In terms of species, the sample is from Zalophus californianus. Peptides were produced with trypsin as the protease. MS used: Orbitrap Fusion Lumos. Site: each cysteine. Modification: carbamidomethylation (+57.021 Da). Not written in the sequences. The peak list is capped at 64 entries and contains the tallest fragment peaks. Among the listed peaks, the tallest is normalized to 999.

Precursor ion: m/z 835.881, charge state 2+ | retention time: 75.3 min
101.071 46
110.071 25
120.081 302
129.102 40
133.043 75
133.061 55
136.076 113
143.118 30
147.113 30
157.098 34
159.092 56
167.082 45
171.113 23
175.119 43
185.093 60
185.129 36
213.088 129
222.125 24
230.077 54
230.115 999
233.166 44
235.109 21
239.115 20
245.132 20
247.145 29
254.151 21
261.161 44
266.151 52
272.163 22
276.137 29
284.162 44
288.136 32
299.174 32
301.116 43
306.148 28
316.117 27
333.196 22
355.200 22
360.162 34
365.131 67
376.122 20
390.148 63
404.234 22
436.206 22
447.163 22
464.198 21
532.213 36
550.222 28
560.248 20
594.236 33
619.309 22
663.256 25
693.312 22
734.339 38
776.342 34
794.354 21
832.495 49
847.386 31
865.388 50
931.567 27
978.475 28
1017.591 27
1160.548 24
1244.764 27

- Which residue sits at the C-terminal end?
  It is asparagine (N).

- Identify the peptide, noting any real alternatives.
  LASFAEDMIVFGCPN
Match confidence: 99%
Next best: none found

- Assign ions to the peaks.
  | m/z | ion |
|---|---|
| 133.061 | y1 |
| 230.115 | y2 |
| 390.148 | y3 |
| 447.163 | y4 |
| 594.236 | y5 |
| 693.312 | y6 |
| 185.129 | b2 |
| 272.163 | b3 |
| 619.309 | b6 |
| 734.339 | b7 |
| 865.388 | b8 |
| 978.475 | b9 |
| 213.088 | y2-NH3 |
| 254.151 | b3-H2O |
| 235.109 | internal-SF |
| 245.132 | internal-MI |
| 247.145 | internal-VF |
| 288.136 | internal-ASF-H2O |
| 306.148 | internal-ASF |
| 316.117 | internal-AED |
| 360.162 | internal-DMI |
| 365.131 | internal-FGC |
| 376.122 | internal-EDM |
| 464.198 | internal-VFGC |
| 120.081 | F immonium |
| 133.043 | C(cam) immonium |

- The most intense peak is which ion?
  You are looking at y2 at m/z 230.115, which corresponds to the last 2 residues (PN), charge 1+.